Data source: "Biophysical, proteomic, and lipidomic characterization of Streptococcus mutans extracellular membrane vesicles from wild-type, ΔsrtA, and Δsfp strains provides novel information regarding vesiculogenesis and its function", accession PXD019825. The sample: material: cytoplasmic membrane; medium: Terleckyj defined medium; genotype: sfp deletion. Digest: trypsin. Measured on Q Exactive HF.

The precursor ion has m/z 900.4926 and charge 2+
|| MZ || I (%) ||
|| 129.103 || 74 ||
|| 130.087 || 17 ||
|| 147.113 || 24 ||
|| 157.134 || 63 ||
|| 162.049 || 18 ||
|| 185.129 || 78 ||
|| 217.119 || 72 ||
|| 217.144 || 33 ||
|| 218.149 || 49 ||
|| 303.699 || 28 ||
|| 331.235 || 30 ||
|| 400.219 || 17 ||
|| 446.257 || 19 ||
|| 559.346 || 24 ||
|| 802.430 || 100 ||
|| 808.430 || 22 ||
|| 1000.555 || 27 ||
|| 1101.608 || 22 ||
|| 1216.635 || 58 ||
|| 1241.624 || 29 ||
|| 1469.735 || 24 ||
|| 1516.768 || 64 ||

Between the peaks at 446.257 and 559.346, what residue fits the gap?
The spacing comes out at 113.089. That corresponds to leucine or isoleucine (L/I), residue mass 113.084.

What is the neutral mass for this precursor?
1798.971 Da, from (m/z − 1.00728) × 2.

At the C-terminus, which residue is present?
K, lysine.

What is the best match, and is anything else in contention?
ALVN(deam)GKDTVVGADIDLAK
Confidence in the match: 0.98
Next best: -

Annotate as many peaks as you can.
y1-H2O (129.103), y1-NH3 (130.087), y1 (147.113), a2 (157.134), b2 (185.129), y2 (218.149), y3 (331.235), internal-VN(deam)GK (400.219), y4 (446.257), y5 (559.346), y8 (802.430), y16^2 (808.430), y10 (1000.555), y11 (1101.608), y12 (1216.635), b13 (1241.624), b15 (1469.735), y15 (1516.768)

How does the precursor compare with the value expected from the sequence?
Against the calculated m/z of 900.4911, the error is +1.7 ppm.

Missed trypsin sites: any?
Yes, 1; the enzyme did not cut after K6.